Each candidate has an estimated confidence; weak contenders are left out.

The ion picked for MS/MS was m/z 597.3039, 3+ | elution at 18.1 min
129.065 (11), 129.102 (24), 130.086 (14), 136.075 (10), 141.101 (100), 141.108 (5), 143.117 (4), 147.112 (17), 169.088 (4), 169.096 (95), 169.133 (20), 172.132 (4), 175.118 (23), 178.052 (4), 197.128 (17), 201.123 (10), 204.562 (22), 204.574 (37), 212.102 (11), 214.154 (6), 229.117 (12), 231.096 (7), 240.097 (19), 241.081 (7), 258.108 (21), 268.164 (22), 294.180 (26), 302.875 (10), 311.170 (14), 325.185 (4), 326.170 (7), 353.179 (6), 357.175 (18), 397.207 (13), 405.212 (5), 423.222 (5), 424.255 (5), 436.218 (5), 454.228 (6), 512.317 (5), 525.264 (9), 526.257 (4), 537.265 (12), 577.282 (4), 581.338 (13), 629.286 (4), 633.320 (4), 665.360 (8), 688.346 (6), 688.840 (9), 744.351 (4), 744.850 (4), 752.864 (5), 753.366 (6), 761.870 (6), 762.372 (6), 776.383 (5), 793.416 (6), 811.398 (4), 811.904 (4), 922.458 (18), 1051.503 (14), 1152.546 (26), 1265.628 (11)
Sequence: (+26)-AAVEQLTEEQKNEFK 0.90
Theoretical neutral mass: 1788.8894 Da
Matched intensity: 67%
Protein: Troponin C, slow skeletal and cardiac muscles (Tnnc1, P19123)
Residues: 7-21
Organism: Mus musculus
Precursor neutral mass: 1788.890 Da
Order taken from the database: A1-A2
Annotated peaks:
m/z 141.101: a2
m/z 169.096: b2
m/z 294.180: y2
m/z 1152.546: y9
m/z 129.102: y1-H2O
m/z 268.164: b3
m/z 258.108: int(EQ)
m/z 240.097: int(EQ-H2O)
m/z 357.175: int(VEQ)
m/z 922.458: y7
m/z 147.112: y1
m/z 1051.503: y8
m/z 130.086: y1-NH3
m/z 397.207: b4
m/z 229.117: int(VE)
m/z 537.265: y4
m/z 1265.628: y10
m/z 201.123: int(VE-CO)
m/z 525.264: b5
m/z 688.840: y11-NH3²⁺
m/z 665.360: y5
m/z 231.096: int(TE)
m/z 762.372: y12²⁺ 13C
m/z 793.416: y6
m/z 761.870: y12²⁺
m/z 753.366: y12-H2O²⁺ 13C
m/z 688.346: y11-H2O²⁺
m/z 423.222: y3
m/z 405.212: y3-H2O
m/z 752.864: y12-H2O²⁺
m/z 776.383: y6-NH3
m/z 811.904: y13²⁺ 13C
m/z 811.398: y13²⁺
m/z 633.320: y10²⁺
m/z 526.257: y8²⁺

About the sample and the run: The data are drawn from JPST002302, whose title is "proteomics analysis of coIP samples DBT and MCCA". The biological material was derived from Mus musculus. Conditions of this sample: treatment: anti-DBT antibody pull-down. Proteins were cut into peptides with trypsin. Setup: Q Exactive, HCD.